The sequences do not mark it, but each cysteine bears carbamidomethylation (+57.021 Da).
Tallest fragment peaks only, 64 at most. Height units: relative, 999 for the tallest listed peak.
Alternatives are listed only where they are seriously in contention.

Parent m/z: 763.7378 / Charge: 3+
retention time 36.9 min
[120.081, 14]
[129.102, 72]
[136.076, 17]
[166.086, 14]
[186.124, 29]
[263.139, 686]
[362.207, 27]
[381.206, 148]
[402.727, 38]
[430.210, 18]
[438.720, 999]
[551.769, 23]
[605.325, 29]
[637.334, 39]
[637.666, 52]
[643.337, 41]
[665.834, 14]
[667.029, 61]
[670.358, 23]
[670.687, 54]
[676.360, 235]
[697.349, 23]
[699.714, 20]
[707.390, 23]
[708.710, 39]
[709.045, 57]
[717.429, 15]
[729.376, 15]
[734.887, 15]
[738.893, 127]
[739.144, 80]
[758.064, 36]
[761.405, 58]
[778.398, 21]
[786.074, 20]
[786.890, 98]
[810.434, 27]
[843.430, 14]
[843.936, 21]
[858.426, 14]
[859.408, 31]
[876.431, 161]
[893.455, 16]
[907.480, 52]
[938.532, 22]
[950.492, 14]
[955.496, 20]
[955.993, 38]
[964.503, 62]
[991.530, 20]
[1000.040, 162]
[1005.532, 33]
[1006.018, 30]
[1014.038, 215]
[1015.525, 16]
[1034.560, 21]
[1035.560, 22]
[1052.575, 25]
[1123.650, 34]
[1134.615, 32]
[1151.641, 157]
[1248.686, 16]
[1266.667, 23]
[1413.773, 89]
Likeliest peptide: IGRRYDDPEVQKDIKNVPF
Confidence: very strong, 99%
Modifications: none
Formula: C102H161N29O31
Precursor mass error: +0.1 ppm
Backbone bonds with an ion: 10 of 18
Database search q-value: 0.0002
Species: Homo sapiens
Measured neutral mass: 2288.192 Da
Residues the ladder does not order: I1-D6, P8-E9, V10-K12
What each peak is: 166.086 y1; 263.139 y2; 362.207 y3; 717.429 y6; 1413.773 y12; 707.390 y12(2+); 761.405 b6; 381.206 b6(2+); 876.431 b7; 438.720 b7(2+); 551.769 b9(2+); 729.376 b12(2+); 786.890 b13(2+); 843.430 b14(2+); 907.480 b15(2+); 964.503 b16(2+); 1014.038 b17(2+); 858.426 b7-H2O; 859.408 b7-NH3; 430.210 b7-NH3(2+); 955.496 b16-H2O(2+); 955.993 b16-NH3(2+); 1005.532 b17-NH3(2+); 758.064 parent-NH3(3+); 697.349 int PEVQKD; 120.081 F immonium; 136.076 Y immonium; 843.936 b14(2+) isotope

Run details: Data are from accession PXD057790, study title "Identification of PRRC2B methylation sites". Sample from Homo sapiens. Recorded for this sample: strain: HEK 293T; extract: chymotrypsin digest. Proteins were proteolysed with chymotrypsin. MS2 spectra: HCD, acquired on Q Exactive.